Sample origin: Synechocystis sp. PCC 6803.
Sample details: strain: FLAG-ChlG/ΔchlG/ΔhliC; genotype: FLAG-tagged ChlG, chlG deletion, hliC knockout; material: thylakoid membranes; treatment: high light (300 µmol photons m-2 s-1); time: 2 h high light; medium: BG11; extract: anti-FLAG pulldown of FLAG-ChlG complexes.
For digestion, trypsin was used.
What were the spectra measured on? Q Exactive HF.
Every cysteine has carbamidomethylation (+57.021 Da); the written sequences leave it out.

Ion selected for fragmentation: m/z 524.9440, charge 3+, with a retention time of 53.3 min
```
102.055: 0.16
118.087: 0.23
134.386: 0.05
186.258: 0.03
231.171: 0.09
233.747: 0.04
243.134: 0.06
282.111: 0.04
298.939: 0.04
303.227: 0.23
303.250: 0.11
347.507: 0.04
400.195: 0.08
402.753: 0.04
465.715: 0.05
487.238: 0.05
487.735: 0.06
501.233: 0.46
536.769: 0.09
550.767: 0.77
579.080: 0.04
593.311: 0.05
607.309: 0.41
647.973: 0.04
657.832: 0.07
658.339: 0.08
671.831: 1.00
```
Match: RRGDNAEMAVIELV (99%)
Modifications: none; Theoretical neutral mass: 1571.8090 Da; Precursor mass error: +0.8 ppm; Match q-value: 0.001; Protein match: Large ribosomal subunit protein bL17 (rplQ, P73296); Location: 103-116; Organism: Synechocystis sp.; Precursor neutral mass: 1571.810 Da; Order not fixed by the main ion series: R1-D4, N5-E7
Matched peaks:
b12++: 671.83
b10++: 550.77
b9++: 501.23
b11++: 607.31
y1: 118.09
imm. E: 102.06
y2: 231.17
b7++: 400.20
b4++: 243.13
b8++: 465.72